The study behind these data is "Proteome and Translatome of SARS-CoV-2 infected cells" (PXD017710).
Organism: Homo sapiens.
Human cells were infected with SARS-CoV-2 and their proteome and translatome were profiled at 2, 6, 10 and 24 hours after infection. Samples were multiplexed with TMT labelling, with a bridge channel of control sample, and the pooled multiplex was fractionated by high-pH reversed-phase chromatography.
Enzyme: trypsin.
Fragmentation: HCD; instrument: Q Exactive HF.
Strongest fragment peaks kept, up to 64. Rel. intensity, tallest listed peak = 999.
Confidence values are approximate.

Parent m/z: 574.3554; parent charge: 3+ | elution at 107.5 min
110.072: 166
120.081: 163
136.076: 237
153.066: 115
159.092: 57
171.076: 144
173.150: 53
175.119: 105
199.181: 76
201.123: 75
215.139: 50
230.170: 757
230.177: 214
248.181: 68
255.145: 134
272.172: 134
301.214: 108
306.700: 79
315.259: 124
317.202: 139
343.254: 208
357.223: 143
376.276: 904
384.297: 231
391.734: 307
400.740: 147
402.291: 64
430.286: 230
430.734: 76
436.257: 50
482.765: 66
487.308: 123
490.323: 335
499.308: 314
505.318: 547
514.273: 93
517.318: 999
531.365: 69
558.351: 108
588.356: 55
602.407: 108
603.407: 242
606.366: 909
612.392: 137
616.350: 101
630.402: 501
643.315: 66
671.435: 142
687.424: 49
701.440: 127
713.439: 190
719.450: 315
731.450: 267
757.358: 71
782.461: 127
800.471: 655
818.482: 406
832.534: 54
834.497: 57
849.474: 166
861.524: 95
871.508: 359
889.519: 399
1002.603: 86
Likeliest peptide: [TMT6plex]-SISITSALLTEK[TMT6plex]
Estimated confidence: 0.99
Lower-ranked matches: n/a
Modified residues: a TMT 6/10/11-plex tag on the N-terminus and a TMT 6/10/11-plex tag on K12 | Precursor mass error: +3.2 ppm | Explained intensity: 65% | Bond coverage: 11 of 11 | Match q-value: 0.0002 | Species: Homo sapiens
Assigned peaks: 376.276 (y1); 505.318 (y2); 606.366 (y3); 719.450 (y4); 832.534 (y5); 317.202 (b1); 430.286 (b2); 517.318 (b3); 630.402 (b4); 731.450 (b5); 818.482 (b6); 889.519 (b7); 1002.603 (b8); 487.308 (y2-H2O); 588.356 (y3-H2O); 701.440 (y4-H2O); 499.308 (b3-H2O); 612.392 (b4-H2O); 713.439 (b5-H2O); 800.471 (b6-H2O); 871.508 (b7-H2O); 402.291 (a2); 602.407 (a4); 861.524 (a7); 201.123 (int. IS); 215.139 (int. IT); 230.170 (tag ion)